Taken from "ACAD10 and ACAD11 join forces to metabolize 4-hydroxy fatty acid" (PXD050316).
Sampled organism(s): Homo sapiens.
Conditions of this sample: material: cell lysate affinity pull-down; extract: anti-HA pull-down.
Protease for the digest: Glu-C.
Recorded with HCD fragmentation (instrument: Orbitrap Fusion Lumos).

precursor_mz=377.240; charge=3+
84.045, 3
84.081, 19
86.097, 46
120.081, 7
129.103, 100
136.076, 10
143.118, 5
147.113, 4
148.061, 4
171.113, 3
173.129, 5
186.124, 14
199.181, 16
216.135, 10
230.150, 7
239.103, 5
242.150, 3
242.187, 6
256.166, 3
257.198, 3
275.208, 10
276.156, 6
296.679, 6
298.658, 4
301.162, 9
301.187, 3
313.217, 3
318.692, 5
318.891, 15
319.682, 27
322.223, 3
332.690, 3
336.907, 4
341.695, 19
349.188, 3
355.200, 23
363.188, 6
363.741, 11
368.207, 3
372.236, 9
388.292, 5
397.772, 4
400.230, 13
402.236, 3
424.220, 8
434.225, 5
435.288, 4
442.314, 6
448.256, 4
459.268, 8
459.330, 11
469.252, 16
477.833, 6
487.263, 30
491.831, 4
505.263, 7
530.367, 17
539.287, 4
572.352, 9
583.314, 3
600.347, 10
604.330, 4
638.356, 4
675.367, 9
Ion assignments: 147.113: y1, 275.208: y2, 388.292: y3, 459.330: y4, 530.367: y5, 301.162: b3, 400.230: b4, 487.263: b5, 600.347: b6, 129.103: y1-H2O, 257.198: y2-H2O, 469.252: b5-H2O, 372.236: a4, 459.268: a5, 572.352: a6, 256.166: int(LAA), 84.081: immonium K-NH3, 86.097: immonium L/I
Peptide: RSGVSLAALKK - 0.99
Theoretical neutral mass: 1128.6979 Da
Intensity explained: 50%
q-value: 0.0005
Precursor neutral mass: 1128.698 Da
Order not shown by the fragments: R1-G3